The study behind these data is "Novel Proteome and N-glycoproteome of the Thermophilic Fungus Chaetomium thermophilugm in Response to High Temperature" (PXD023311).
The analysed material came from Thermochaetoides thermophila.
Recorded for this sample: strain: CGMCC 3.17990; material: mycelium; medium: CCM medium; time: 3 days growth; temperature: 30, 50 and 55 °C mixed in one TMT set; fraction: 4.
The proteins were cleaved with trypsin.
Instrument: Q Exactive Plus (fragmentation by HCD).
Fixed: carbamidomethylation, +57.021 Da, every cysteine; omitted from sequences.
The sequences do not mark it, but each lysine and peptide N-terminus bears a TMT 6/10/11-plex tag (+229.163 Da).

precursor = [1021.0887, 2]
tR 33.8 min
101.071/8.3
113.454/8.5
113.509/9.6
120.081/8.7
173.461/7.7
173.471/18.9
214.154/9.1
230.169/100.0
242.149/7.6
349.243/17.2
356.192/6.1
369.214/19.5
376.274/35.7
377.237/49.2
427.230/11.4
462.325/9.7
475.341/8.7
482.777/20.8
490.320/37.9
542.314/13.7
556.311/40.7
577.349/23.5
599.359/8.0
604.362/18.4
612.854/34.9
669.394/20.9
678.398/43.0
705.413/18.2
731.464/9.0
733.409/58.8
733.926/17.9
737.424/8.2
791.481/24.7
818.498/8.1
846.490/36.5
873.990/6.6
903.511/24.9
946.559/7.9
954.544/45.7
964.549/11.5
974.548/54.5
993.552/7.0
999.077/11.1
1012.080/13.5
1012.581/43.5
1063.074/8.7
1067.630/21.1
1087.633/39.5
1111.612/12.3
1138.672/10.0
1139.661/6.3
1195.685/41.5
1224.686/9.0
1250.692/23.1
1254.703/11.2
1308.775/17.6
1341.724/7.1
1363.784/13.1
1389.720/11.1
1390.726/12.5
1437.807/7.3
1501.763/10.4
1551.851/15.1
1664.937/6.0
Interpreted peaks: y1 (376.274), y3 (577.349), y4 (678.398), y5 (791.481), y6 (954.544), y7 (1067.630), y8 (1138.672), y9 (1195.685), y10 (1308.775), y11 (1437.807), y13 (1664.937), b1 (377.237), b2 (490.320), b3 (604.362), b4 (733.409), b5 (846.490), b6 (903.511), b7 (974.548), b8 (1087.633), b9 (1250.692), b10 (1363.784), b12 (1551.851), a1 (349.243), a2 (462.325), a4 (705.413), a5 (818.498), a7 (946.559), parent-H2O²⁺ (1012.080), parent-NH3²⁺ (1012.581), internal LGA (242.149), Imm-F (120.081), intact tag (230.169)
ID: FINELGAIYLTSNK
Reliability: 0.99
Alternatives: none
Mods: only the fixed ones
Precursor error: -1.6 ppm
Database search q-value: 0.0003
Precursor neutral mass: 2040.163 Da
Order not shown by the fragments: none